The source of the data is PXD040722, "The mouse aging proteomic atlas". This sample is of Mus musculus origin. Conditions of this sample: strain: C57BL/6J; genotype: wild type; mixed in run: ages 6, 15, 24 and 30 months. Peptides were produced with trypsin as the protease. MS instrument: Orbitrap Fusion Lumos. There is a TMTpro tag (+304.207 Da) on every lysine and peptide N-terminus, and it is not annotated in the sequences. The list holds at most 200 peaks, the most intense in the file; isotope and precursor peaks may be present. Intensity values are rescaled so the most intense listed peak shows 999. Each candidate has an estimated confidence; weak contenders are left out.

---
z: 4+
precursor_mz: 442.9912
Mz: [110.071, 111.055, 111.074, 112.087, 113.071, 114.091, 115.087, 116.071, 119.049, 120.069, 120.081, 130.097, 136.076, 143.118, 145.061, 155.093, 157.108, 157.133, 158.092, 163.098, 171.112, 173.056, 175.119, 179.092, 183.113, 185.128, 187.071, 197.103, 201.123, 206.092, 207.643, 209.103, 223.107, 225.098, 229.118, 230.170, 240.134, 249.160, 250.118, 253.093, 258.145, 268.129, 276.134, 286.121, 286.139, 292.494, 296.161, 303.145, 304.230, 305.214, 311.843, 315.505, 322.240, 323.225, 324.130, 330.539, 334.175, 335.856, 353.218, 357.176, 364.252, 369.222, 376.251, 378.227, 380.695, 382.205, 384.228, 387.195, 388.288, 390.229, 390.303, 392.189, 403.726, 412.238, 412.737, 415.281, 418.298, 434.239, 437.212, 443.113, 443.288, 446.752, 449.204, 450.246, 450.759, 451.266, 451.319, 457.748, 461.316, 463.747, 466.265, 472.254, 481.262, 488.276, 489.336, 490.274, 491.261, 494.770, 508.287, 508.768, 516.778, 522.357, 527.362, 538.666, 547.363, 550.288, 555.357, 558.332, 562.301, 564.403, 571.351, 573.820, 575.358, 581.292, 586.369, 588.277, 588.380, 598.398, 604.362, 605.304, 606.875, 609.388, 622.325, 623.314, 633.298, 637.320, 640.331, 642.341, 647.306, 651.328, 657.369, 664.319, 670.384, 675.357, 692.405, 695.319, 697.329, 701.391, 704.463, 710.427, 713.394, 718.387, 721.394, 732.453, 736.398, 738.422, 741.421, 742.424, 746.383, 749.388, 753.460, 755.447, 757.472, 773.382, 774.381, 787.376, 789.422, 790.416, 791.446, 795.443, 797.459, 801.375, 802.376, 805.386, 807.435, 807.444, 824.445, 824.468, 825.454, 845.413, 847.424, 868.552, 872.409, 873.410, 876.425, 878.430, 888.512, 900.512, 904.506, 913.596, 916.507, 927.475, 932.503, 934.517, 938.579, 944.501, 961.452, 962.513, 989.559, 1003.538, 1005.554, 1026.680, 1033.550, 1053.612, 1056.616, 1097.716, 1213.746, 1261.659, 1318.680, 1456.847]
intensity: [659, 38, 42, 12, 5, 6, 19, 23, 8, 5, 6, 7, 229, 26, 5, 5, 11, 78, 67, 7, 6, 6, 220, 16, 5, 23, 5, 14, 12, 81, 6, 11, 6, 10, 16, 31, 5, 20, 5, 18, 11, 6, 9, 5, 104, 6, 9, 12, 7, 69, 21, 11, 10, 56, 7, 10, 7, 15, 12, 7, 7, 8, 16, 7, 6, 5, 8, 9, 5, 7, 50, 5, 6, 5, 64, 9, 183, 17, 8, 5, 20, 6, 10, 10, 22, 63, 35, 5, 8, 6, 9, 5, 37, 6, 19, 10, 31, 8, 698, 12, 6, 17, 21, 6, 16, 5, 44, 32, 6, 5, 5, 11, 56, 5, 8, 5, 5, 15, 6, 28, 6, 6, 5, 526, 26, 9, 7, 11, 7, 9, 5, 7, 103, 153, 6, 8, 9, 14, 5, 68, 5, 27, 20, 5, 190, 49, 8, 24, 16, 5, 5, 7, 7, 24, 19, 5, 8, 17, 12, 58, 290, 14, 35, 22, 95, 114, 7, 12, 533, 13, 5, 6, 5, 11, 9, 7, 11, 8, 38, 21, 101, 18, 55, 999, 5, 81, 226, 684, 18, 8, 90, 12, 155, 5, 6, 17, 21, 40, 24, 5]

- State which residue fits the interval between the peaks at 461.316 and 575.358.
  A residue mass of 114.043, that of asparagine (N), matches the observed gap of 114.042.

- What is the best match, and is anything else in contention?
  RNYSHALDGLYR
Conf.: 99%
Also possible: none

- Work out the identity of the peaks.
  - Imm-H, 110.07
- Imm-H iso1, 111.07
- Imm-R-NH3, 112.09
- Imm-Y, 136.08
- int GL-CO, 143.12
- int DG-CO, 145.06
- y1-H2O, 157.11
- int AL-CO, 157.13
- y1-NH3, 158.09
- int GL, 171.11
- int DG, 173.06
- y1, 175.12
- int AL, 185.13
- int SH-CO, 197.10
- int LD-CO, 201.12
- int HA, 209.10
- int SH, 225.10
- int LD, 229.12
- int LDG, 286.14
- intact tag, 305.21
- y8+++, 315.51
- int GLY, 334.18
- int ALDG, 357.18
- y3-NH3, 434.24
- int HALD, 437.21
- int DGLY, 449.20
- y3, 451.27
- b1, 461.32
- y8-H2O++, 463.75
- y4-H2O, 490.27
- y4-NH3, 491.26
- y4, 508.29
- b6-NH3++, 508.77
- a2, 547.36
- b2-NH3, 558.33
- b7++, 573.82
- b2, 575.36
- y5-H2O, 605.30
- b8-H2O++, 622.33
- y5, 623.31
- b9-NH3++, 651.33
- a3, 710.43
- y6-H2O, 718.39
- b3-NH3, 721.39
- y6, 736.40
- b3, 738.42
- y7-H2O, 789.42
- y7-NH3, 790.42
- a4, 797.46
- y7, 807.44
- b4-H2O, 807.44
- b4, 825.45
- y8-NH3, 927.48
- a5, 934.52
- y8, 944.50
- b5, 962.51
- a6, 1005.55
- b6, 1033.55
- b8, 1261.66
- b9, 1318.68

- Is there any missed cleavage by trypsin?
  1 skipped, after R1.

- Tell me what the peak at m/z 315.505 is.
  m/z: 315.505 | Ion: y8+++ | Description: the last 8 residues (HALDGLYR), charge 3+